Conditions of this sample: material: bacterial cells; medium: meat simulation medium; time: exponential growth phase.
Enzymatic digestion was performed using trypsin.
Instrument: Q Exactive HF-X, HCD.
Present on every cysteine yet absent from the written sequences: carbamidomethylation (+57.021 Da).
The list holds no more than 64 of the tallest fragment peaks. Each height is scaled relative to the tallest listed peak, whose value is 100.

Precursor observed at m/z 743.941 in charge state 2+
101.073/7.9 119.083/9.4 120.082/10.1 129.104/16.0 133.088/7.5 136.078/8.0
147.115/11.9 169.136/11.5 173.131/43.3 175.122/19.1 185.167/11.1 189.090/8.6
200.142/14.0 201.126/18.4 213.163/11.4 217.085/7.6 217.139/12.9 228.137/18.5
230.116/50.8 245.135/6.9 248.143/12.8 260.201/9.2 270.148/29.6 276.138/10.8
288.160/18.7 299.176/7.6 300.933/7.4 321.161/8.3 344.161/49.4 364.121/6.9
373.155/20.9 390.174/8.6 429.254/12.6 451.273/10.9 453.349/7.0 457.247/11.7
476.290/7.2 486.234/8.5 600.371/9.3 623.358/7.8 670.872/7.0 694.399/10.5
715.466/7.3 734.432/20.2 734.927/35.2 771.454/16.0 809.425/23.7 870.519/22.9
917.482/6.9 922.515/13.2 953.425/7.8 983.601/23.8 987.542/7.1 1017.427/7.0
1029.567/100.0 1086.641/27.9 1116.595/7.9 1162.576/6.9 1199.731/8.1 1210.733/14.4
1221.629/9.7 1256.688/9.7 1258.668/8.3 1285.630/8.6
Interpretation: STVIGNSIAEIVRK
Match confidence: good
PTMs: none
Calculated monoisotopic mass: 1485.8515 Da
Intensity explained: 13%
Bonds covered: 4 of 13
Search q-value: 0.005
Source protein: Arginine--tRNA ligase (argS, A0AAW8RDA5)
Peak labels:
m/z 129.104: y1-H2O
m/z 147.115: y1
m/z 189.090: b2
m/z 270.148: b3-H2O
m/z 288.160: b3
m/z 600.371: y11++
m/z 1086.641: y10
m/z 1199.731: y11
Further peaks fit a co-eluting peptide: TVSEM(ox)IDAFTISR (2+), giving y1 175.122, b2 201.126, y4 476.290, y5 623.358, y6 694.399, y7 809.425, y8 922.515, y11 1285.630